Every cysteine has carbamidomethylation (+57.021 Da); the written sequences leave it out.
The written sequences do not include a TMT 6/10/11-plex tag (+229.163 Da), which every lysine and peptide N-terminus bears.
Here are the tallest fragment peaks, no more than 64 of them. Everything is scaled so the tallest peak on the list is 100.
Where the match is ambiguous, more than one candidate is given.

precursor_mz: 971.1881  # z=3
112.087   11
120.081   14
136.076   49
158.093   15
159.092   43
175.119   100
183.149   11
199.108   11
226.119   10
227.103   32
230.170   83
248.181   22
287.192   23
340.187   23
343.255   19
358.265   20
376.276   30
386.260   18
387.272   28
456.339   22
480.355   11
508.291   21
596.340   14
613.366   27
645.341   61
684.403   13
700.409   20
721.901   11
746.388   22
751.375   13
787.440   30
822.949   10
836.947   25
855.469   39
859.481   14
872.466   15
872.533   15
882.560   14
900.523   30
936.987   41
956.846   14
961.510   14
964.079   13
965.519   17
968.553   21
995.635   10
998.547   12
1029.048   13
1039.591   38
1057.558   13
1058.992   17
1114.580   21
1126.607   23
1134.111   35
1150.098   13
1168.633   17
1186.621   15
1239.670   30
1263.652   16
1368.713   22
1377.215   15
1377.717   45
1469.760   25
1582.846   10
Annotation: 112.087: immonium R-17, 158.093: y1-17, 159.092: immonium W, 175.119: y1, 199.108: internal PE-28, 227.103: internal PE, 230.170: intact tag, 287.192: b1, 340.187: internal PEL, 358.265: a2, 386.260: b2, 387.272: y3, 508.291: b8(2+), 596.340: y5-17, 613.366: y5, 645.341: b5, 684.403: y6, 721.901: b11(2+), 746.388: b6, 836.947: b13(2+), 855.469: y8, 872.466: b14(2+), 936.987: b15(2+), 965.519: parent-17(3+), 968.553: y9, 998.547: b8-17, 1029.048: b17(2+), 1039.591: y10, 1057.558: b18(2+), 1114.580: b19(2+), 1126.607: b9-17, 1134.111: y20(2+), 1150.098: b20(2+), 1168.633: y11, 1239.670: y12, 1263.652: y23(2+), 1368.713: y13, 1469.760: y14, 1582.846: y15
Putative peptide: GVGSDTIRQWLTEAEALGNAPELVR
Chance of being right: 99%
Modifications: only the fixed ones
Calculated mass: 2910.5402 Da
Mass error: +0.8 ppm
Bonds covered: 18 of 24
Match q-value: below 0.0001
Protein: Protein Thf1 (thf1, Q31MY4)
Location: 104-128
Precursor neutral mass: 2910.542 Da
Residues the ladder does not order: G3-D5, I7-R8, Q9-W10, P21-E22, L23-V24

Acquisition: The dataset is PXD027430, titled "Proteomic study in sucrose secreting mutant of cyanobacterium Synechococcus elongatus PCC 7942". This sample is of Synechococcus elongatus PCC 7942 = FACHB-805 origin. Protein pellets digested with trypsin in ammonium bicarbonate/trifluoroethanol after TCEP/iodoacetamide; C18 StageTip cleanup; TMT labelling, pooled, SepPak cleanup; nanoLC C18 125 min gradient; Q Exactive HF-X, top-10 HCD. Recorded for this sample: strain: PCC 7942. Proteins were proteolysed with trypsin.